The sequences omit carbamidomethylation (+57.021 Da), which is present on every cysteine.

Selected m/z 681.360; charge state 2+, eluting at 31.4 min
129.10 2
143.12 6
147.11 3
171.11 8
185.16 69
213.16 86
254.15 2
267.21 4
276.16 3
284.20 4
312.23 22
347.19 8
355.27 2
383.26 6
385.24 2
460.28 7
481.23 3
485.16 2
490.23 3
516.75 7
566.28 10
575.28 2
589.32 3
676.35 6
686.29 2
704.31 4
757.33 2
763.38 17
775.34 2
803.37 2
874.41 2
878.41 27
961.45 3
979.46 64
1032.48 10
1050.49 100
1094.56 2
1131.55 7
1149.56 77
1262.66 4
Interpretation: VLVATDSSELAEK
Conf.: 99%
PTMs: none | Chemical formula: C58H100N14O23 | Theoretical neutral mass: 1360.7086 Da | Share of listed intensity explained: 95% | Bonds covered: 11 of 12 | Neutral mass: 1360.705 Da | Residues whose order the peaks leave open: V1-L2
Fragment annotation:
129.10 2 y1-H2O
143.12 6 VA-CO internal
147.11 3 y1
171.11 8 VA internal
185.16 69 a2
213.16 86 b2
254.15 2 none
267.21 4 none
276.16 3 y2
284.20 4 LVA internal
312.23 22 b3
347.19 8 y3
355.27 2 a4
383.26 6 b4
385.24 2 LVAT internal
460.28 7 y4
481.23 3 y9-H2O++
485.16 2 none
490.23 3 y9++
516.75 7 y10-H2O++
566.28 10 y11-H2O++
575.28 2 y11++
589.32 3 y5
676.35 6 y6
686.29 2 none
704.31 4 none
757.33 2 none
763.38 17 y7
775.34 2 none
803.37 2 none
874.41 2 none
878.41 27 y8
961.45 3 y9-H2O
979.46 64 y9
1032.48 10 y10-H2O
1050.49 100 y10
1094.56 2 none
1131.55 7 y11-H2O
1149.56 77 y11
1262.66 4 none

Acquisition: Protein cleavage by trypsin. Recorded with HCD fragmentation (instrument: LTQ Orbitrap Elite).